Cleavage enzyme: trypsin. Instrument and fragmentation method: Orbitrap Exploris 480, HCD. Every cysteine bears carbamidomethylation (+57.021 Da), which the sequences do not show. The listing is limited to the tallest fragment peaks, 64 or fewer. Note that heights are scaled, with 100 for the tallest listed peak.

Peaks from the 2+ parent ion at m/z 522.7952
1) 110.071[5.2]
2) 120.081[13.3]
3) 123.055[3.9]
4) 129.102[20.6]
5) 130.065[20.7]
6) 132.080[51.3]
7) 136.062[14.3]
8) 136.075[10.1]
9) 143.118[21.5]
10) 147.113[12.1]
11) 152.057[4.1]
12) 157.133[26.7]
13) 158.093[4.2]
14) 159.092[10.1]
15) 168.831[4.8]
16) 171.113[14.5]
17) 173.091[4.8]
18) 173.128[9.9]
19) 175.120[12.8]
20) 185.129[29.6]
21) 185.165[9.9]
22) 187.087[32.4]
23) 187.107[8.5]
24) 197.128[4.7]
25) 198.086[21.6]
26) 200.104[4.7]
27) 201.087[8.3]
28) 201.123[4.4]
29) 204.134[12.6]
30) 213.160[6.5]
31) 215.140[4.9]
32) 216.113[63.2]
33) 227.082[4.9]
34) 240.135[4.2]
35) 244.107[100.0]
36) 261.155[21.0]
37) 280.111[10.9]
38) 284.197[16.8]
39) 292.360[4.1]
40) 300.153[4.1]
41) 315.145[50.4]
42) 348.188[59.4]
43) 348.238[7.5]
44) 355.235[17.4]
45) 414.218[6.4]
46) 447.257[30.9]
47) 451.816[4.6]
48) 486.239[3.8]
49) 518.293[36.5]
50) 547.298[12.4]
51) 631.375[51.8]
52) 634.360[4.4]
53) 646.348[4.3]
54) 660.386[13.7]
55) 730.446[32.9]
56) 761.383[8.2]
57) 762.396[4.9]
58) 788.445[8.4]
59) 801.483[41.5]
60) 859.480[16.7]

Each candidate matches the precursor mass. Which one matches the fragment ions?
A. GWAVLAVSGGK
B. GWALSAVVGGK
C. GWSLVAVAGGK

Selected: A, GWAVLAVSGGK. Matching the b and y ions to the spectrum gives 12 for A, 7 for B and 5 for C.

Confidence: confident, 99%
Assigned peaks: 147.113 is y1; 204.134 is y2; 261.155 is y3; 348.188 is y4; 447.257 is y5; 518.293 is y6; 631.375 is y7; 730.446 is y8; 801.483 is y9; 244.107 is b2; 315.145 is b3; 414.218 is b4; 129.102 is y1-H2O; 187.107 is y2-NH3; 216.113 is a2; 143.118 is internal AV-CO; 171.113 is internal AV; 185.165 is internal VL-CO; 213.160 is internal VL; 284.197 is internal AVL; 355.235 is internal AVLA; 159.092 is immonium W
Further peaks fit a co-eluting peptide: ALAQLQLMR (2+), giving 175.120 is y1; 185.129 is b2; 547.298 is y4; 660.386 is y5; 788.445 is y6; 859.480 is y7